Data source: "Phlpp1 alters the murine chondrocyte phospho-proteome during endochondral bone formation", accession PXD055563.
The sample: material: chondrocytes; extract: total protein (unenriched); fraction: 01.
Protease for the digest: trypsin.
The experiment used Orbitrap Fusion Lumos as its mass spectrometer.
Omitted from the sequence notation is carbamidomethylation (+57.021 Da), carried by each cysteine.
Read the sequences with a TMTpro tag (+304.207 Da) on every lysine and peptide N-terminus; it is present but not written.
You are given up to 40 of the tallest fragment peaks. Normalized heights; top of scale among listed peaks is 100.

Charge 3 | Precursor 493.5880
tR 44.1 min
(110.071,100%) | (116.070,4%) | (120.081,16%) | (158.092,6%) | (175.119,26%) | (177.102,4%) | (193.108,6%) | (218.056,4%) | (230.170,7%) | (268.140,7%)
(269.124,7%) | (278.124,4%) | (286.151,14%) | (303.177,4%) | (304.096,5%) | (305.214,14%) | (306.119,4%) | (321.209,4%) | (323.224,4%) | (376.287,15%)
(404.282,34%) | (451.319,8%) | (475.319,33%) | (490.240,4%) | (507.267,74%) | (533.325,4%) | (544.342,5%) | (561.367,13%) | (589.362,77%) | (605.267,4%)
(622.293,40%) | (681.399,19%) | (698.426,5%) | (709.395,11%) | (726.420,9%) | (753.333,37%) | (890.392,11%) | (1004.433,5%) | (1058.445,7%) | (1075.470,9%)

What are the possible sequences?
#1 VANHMDGFQR 99%

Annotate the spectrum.
imm H 110.071; imm F 120.081; y(1)-NH3 158.092; y(1) 175.119; y(2)-NH3 286.151; y(2) 303.177; internal MDG 304.096; intact tag 305.214; a(1) 376.287; b(1) 404.282; b(2) 475.319; y(4)-NH3 490.240; y(4) 507.267; a(3) 561.367; b(3) 589.362; y(5)-NH3 605.267; y(5) 622.293; a(4) 698.426; b(4)-NH3 709.395; b(4) 726.420; y(6) 753.333; y(7) 890.392; y(8) 1004.433; y(9)-NH3 1058.445; y(9) 1075.470

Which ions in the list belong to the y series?
y1, y2, y4, y5, y6, y7, y8 and y9.